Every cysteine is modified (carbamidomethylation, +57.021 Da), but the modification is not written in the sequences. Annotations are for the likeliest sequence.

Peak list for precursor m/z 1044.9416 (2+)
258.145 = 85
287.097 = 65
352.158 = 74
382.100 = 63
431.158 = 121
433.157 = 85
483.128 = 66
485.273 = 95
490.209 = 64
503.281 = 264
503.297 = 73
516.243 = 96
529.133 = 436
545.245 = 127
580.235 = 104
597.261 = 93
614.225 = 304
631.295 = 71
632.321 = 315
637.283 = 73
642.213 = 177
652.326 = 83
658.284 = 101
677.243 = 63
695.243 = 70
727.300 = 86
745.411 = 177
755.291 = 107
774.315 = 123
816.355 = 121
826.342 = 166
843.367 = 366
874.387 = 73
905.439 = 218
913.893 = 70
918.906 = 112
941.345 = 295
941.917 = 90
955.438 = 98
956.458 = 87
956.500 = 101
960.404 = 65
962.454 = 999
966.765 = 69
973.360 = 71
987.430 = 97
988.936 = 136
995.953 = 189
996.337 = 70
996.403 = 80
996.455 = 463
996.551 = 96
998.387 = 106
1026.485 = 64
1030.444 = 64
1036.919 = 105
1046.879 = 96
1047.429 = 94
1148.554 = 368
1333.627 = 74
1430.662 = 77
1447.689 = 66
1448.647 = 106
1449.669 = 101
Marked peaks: 503.281 is y4 | 632.321 is y5 | 745.411 is y6 | 905.439 is y7 | 962.454 is y8 | 1148.554 is y9 | 1333.627 is y11 | 1447.689 is y12 | 529.133 is b4 | 642.213 is b5 | 941.345 is b8 | 258.145 is y2-H2O | 485.273 is y4-H2O | 1430.662 is y12-NH3 | 431.158 is b4-H3PO4 | 658.284 is b6-H3PO4 | 843.367 is b8-H3PO4 | 614.225 is a5 | 995.953 is prec-H3PO4 2+ | 382.100 is internal VS(ph)D
Matches:
- M(ox)VS(ph)DINNAWGCLEQVEK	confident, 99%
Molecular formula: C84H134N23O33PS2
Theoretical neutral mass: 2087.8693 Da
Cleavages seen: 9 of 16
Species: Homo sapiens
Measured neutral mass: 2087.869 Da
Residues whose order the peaks leave open: M1-D4, N7-A8, Q14-K17

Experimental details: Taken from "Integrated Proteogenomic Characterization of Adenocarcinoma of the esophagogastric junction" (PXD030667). Organism: Homo sapiens. Tissue ground in liquid nitrogen, Triton X-100 lysis, TCA precipitation, trypsin digestion; IMAC phosphopeptide enrichment for phosphoproteome; nanoElute nanoLC on 25 cm C18 column, timsTOF Pro in PASEF mode. Proteolysis was carried out with trypsin.